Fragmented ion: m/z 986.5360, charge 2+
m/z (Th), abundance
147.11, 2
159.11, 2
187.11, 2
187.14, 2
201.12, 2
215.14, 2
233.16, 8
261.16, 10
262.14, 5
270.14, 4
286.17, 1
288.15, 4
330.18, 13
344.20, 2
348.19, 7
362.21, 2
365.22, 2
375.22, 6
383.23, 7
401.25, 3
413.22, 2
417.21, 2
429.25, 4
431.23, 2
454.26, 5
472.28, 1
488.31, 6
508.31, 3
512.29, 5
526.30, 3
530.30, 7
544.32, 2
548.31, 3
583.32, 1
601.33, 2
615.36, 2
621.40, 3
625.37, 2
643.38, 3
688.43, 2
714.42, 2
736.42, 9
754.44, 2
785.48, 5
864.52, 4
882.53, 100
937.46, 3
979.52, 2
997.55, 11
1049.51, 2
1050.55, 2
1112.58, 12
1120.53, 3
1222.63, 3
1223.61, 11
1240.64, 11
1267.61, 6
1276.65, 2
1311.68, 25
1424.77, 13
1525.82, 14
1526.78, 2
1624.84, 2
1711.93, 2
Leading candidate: FLSVTLAQDDPPSLLLDK
Confidence: 99%
Elemental formula: C90H146N20O29
Calculated mass: 1971.0565 Da
Precursor mass error: +0.5 ppm
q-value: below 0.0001
From protein: CASTOR ACT domain-containing protein (SMACR_06586, A0A8S9A018)
Location: 338-355
Species: Sordaria macrospora
Assigned peaks: 147.11 y1 | 262.14 y2 | 375.22 y3 | 488.31 y4 | 688.43 y6 | 785.48 y7 | 882.53 y8 | 997.55 y9 | 1112.58 y10 | 1240.64 y11 | 1311.68 y12 | 1424.77 y13 | 1525.82 y14 | 261.16 b2 | 348.19 b3 | 548.31 b5 | 864.52 y8-H2O | 1222.63 y11-H2O | 1223.61 y11-NH3 | 330.18 b3-H2O | 429.25 b4-H2O | 530.30 b5-H2O | 643.38 b6-H2O | 714.42 b7-H2O | 1267.61 b12-NH3 | 233.16 a2 | 159.11 internal SV-CO | 187.11 internal SV | 187.14 internal TL-CO | 201.12 internal LS | 215.14 internal TL | 270.14 internal SVT-H2O | 286.17 internal TLA | 288.15 internal SVT | 508.31 internal PPSLL | 621.40 internal PPSLLL

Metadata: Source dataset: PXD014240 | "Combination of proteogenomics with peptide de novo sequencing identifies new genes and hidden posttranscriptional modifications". The sample was prepared from Sordaria macrospora. The sample: strain: R19027 (wild type); genotype: wild type; genome: PRJNA391581; material: mycelium; time: 7 days; medium: BMM liquid medium; method: trypsin digestion, pH 8. The digesting enzyme was trypsin.